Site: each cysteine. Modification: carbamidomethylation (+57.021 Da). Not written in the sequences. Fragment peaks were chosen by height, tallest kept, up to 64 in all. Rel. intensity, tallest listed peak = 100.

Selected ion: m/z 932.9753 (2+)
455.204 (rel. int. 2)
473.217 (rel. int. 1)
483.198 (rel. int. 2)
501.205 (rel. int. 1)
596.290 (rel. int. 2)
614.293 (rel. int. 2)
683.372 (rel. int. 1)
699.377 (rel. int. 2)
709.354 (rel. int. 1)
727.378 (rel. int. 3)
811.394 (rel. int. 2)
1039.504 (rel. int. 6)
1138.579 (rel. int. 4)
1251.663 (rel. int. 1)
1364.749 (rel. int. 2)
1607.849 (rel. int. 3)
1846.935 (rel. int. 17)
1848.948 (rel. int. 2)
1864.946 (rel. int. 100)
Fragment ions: 1864.95 -> prec, 1039.50 -> y8, 1138.58 -> y9, 727.38 -> b6, 1607.85 -> y13, 811.39 -> y6, 596.29 -> b5-H2O, 614.29 -> b5, 483.20 -> b4-H2O, 1364.75 -> y11, 501.21 -> b4, 1251.66 -> y10, 473.22 -> a4, 709.35 -> b6-H2O
Ranked matches:
* EQGWLLVDLSEEYKR (highly likely, 90%)
Chemical formula: C84H129N21O27 | Share of listed intensity explained: 85% | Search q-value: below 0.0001 | From protein: Phosphatidylinositol-3-phosphate phosphatase MTMR7 (Mtmr7, Q9Z2C9) | Organism: Mus musculus | Precursor neutral mass: 1863.936 Da | Residues whose order the peaks leave open: E1-Q2, G3-W4, D8-L9, S10-R15

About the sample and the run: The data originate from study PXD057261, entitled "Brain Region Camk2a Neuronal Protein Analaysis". Organism: Mus musculus. Sample conditions: extract: BONCAT-labelled protein enrichment (DBCO beads). The peptides come from proteins digested with trypsin. The instrument in this experiment was timsTOF Pro.